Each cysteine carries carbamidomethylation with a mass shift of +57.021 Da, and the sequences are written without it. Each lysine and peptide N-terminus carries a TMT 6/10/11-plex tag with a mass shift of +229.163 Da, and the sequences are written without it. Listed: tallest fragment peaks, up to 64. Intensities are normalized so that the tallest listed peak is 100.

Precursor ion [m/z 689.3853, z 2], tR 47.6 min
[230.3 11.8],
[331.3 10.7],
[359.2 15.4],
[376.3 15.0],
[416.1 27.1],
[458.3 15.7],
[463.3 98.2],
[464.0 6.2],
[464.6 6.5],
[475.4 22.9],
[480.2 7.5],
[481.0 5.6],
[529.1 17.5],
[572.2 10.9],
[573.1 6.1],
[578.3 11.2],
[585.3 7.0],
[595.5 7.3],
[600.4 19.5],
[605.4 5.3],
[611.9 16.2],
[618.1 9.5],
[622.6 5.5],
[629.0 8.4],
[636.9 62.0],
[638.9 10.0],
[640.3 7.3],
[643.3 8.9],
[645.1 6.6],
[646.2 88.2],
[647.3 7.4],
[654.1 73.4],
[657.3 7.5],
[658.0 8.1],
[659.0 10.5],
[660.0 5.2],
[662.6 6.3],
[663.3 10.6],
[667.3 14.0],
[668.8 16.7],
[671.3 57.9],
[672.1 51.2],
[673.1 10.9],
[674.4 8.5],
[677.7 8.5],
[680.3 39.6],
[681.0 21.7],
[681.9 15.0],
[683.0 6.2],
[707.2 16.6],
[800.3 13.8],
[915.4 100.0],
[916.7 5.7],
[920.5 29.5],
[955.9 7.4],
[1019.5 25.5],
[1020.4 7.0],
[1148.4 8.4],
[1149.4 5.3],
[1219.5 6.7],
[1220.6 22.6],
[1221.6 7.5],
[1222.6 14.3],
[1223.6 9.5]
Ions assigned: 331.3: a1; 359.2: b1; 376.3: y1; 458.3: b2; 463.3: y2; 572.2: b3; 578.3: y3; 671.3: b4; 680.3: parent-H2O++; 707.2: y4; 800.3: b5; 915.4: b6; 920.5: y6; 1019.5: y7; 1020.4: y7 isotope
Sequence: EVNVEDSK
Chance of being right: 99%
Alternatives: none
Modifications: only the fixed ones | Elemental formula: C53[13C]8H102N12[15N]2O21 | Monoisotopic mass: 1376.7553 Da | Cleavages seen: 7 of 7 | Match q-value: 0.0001 | Source protein: AT-rich interactive domain-containing protein 4B (Arid4b, A2CG63) | Protein positions: 437-444 | Organism: Mus musculus | Precursor neutral mass: 1376.756 Da

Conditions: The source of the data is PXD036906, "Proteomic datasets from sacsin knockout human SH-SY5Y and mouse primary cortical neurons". The sample was taken from Mus musculus. Protein cleavage by trypsin. Fragmented by CID. Low-resolution MS/MS; allow 0.5 m/z on fragment masses.